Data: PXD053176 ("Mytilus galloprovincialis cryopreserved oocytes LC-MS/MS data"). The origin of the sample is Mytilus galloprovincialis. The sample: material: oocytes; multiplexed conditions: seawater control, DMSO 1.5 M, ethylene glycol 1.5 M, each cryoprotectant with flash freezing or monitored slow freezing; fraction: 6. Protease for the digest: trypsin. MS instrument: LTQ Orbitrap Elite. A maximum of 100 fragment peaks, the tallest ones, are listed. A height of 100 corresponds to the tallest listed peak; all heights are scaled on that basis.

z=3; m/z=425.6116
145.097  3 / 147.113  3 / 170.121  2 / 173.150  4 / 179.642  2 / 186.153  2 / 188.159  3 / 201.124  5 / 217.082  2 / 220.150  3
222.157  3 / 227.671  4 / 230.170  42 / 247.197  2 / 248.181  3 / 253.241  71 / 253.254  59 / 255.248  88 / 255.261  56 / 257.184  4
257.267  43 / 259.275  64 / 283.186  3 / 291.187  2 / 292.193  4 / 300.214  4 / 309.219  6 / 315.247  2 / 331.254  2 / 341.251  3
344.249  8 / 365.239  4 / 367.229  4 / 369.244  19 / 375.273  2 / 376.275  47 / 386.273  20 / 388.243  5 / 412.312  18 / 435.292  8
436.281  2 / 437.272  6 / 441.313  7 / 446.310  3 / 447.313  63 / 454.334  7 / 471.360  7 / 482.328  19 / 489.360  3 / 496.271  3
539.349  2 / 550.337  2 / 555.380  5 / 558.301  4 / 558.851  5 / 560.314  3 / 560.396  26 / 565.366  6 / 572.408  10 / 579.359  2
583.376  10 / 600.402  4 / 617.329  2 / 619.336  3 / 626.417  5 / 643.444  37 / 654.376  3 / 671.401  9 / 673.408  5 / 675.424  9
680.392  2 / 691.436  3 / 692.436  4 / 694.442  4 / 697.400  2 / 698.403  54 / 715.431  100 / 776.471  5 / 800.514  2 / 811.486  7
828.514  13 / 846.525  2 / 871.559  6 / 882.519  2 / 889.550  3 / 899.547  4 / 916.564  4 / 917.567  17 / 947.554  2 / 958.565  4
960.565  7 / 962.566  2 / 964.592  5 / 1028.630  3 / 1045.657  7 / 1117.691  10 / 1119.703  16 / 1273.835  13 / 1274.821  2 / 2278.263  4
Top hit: (+229.16)-RITDLAK(+229.16), 99%
Elemental formula: C51[13C]8H105N13[15N]2O15 | Precursor error: +0.5 ppm | Cleavages seen: 6 of 6 | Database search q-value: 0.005 | Precursor neutral mass: 1273.813 Da
Assignments: 230.170 intact tag; 292.193 b3-NH3^2; 376.275 y1; 386.273 b1; 447.313 y2; 471.360 a2; 482.328 b2-NH3; 560.396 y3; 572.408 a3; 583.376 b3-NH3; 600.402 b3; 675.424 y4; 698.403 b4-NH3; 715.431 b4; 776.471 y5; 800.514 a5; 811.486 b5-NH3; 828.514 b5; 871.559 a6; 882.519 b6-NH3; 889.550 y6; 899.547 b6; 1274.821 precursor